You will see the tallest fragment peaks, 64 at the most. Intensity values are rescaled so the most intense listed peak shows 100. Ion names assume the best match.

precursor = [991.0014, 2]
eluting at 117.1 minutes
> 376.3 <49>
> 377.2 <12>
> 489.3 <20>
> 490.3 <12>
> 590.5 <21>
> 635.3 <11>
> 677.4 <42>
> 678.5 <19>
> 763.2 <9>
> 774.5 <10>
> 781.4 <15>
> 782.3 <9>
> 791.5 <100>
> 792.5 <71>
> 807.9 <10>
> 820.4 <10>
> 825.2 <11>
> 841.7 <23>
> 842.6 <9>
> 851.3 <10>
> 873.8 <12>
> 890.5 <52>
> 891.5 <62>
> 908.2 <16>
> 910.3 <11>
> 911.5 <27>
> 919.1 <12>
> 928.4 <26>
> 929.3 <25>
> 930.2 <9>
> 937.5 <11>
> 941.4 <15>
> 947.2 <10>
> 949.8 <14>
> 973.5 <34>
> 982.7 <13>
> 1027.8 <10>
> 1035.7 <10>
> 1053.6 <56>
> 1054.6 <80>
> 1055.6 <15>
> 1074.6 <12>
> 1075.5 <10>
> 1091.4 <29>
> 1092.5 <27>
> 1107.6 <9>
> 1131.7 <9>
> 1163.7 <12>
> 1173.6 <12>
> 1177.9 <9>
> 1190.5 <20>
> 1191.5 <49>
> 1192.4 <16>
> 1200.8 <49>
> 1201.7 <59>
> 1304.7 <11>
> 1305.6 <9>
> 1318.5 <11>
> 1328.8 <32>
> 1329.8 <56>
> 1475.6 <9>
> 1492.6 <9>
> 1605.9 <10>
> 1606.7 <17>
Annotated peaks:
376.3 y1
377.2 y1 M+1
489.3 y2
590.5 y3
635.3 b5-18
677.4 y4
678.5 y4 M+1
763.2 b6-18
774.5 y5-17
781.4 b6
782.3 b6 M+1
791.5 y5
890.5 y6
910.3 b7-18
928.4 b7
1053.6 y7
1091.4 b8
1190.5 b9
1200.8 y8
1328.8 y9
1475.6 b12-17
1492.6 b12
Sequence: YTDC[+57.0215]LQFYVNSTLK[+229.1629]
ID confidence: 0.99
Monoisotopic mass: 1979.9866 Da
Precursor mass error: +0.9 ppm
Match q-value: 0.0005
Protein: Reticulon-1 (RTN1, Q16799)
Residues: 675-688
Taxon: Homo sapiens
Precursor neutral mass: 1979.988 Da
Order not shown by the fragments: Y1-L5

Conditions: The sample was prepared from Homo sapiens. Recorded for this sample: strain: SH-SY5Y; material: cell lysate; extract: streptavidin enrichment of probe-labelled proteins. Cleaved with trypsin. Recorded with CID fragmentation (instrument: Orbitrap Fusion Lumos). Fragment tolerance: 0.5 m/z.